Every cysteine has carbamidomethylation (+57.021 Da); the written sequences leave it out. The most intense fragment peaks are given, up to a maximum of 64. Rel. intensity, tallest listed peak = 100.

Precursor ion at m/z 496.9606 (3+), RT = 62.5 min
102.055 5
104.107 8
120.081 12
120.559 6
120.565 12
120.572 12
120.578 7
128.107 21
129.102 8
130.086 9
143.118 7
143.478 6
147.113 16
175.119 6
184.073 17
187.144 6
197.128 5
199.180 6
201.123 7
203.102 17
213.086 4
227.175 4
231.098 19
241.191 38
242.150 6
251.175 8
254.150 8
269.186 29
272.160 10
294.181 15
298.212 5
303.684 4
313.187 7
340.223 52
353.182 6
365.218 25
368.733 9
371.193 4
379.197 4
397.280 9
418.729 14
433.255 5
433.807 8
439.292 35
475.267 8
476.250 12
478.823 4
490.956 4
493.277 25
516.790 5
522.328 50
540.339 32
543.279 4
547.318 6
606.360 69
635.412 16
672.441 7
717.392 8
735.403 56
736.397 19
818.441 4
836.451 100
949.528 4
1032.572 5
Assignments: 147.113 -> y1+ | 294.181 -> y2+ | 365.218 -> y3+ | 493.277 -> y4+ | 606.360 -> y5+ | 303.684 -> y5++ | 735.403 -> y6+ | 836.451 -> y7+ | 418.729 -> y7++ | 949.528 -> y8+ | 475.267 -> y8++ | 269.186 -> b2+ | 340.223 -> b3+ | 439.292 -> b4+ | 540.339 -> b5+ | 129.102 -> y1-H2O+ | 130.086 -> y1-NH3+ | 476.250 -> y4-NH3+ | 717.392 -> y6-H2O+ | 818.441 -> y7-H2O+ | 1032.572 -> y9-H2O+ | 516.790 -> y9-H2O++ | 251.175 -> b2-H2O+ | 522.328 -> b5-H2O+ | 635.412 -> b6-H2O+ | 128.107 -> a1+ | 241.191 -> a2+ | 490.956 -> precursor-H2O+++ | 201.123 -> int. VT | 203.102 -> int. TE-CO | 213.086 -> int. TE-H2O | 231.098 -> int. TE | 242.150 -> int. IQ | 254.150 -> int. AVT-H2O | 272.160 -> int. AVT | 313.187 -> int. IQA | 353.182 -> int. EIQ-H2O | 371.193 -> int. EIQ | 102.055 -> Imm-E | 120.081 -> Imm-F
Candidate: (+42.01)-LIAVTITEIQAFK (highly likely)
Explained intensity: 81%
Backbone bonds with an ion: 11 of 12
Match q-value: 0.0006
Precursor neutral mass: 1487.860 Da
Order not shown by the fragments: L1-I2

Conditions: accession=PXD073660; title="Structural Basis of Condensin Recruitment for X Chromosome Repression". The sample was prepared from Caenorhabditis elegans. Recombinant proteins cross-linked with 0.5 mM BS3, cross-linked bands excised from SDS-PAGE, in-gel trypsin digest; Vanquish Neo with 50 cm µPAC Neo column, 60 min gradient; Orbitrap Ascend DDA, stepped HCD. The sample: treatment: BS3 cross-linking; dose: 0.5 mM BS3; extract: in-gel trypsin digest of cross-linked bands. The protease used was trypsin. Which instrument? Orbitrap Ascend.